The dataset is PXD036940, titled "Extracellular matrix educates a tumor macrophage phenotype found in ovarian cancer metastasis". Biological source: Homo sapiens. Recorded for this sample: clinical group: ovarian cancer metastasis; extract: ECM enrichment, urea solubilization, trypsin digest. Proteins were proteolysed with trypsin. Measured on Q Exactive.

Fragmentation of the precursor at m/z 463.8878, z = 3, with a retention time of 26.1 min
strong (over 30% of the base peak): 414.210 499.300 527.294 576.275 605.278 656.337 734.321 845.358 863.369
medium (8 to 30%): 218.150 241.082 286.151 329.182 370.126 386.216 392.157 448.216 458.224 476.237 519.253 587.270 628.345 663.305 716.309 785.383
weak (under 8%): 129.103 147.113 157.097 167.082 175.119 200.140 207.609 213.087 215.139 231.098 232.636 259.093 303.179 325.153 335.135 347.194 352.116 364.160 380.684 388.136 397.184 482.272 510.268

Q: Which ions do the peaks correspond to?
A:
- y1, 147.11
- y2, 218.15
- y3, 347.19
- y4, 476.24
- y5, 605.28
- y6, 734.32
- y7, 863.37
- b2, 286.15
- b3, 414.21
- b3^2, 207.61
- b4, 527.29
- b5, 656.34
- b6, 785.38
- y1-H2O, 129.10
- y2-H2O, 200.14
- y3-H2O, 329.18
- y4-H2O, 458.22
- y5-H2O, 587.27
- y6-H2O, 716.31
- y7-H2O, 845.36
- b3-NH3, 397.18
- b4-NH3, 510.27
- a3, 386.22
- a4, 499.30
- a5, 628.35
- EE-CO internal, 231.10
- EE-H2O internal, 241.08
- EE internal, 259.09
- EEE-H2O internal, 370.13
- EEE internal, 388.14

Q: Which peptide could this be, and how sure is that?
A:
1) REQLEEEEEAK [firm]

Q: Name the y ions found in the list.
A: y1, y2, y3, y4, y5, y6 and y7.

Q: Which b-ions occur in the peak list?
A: b2, b3, b4, b5 and b6.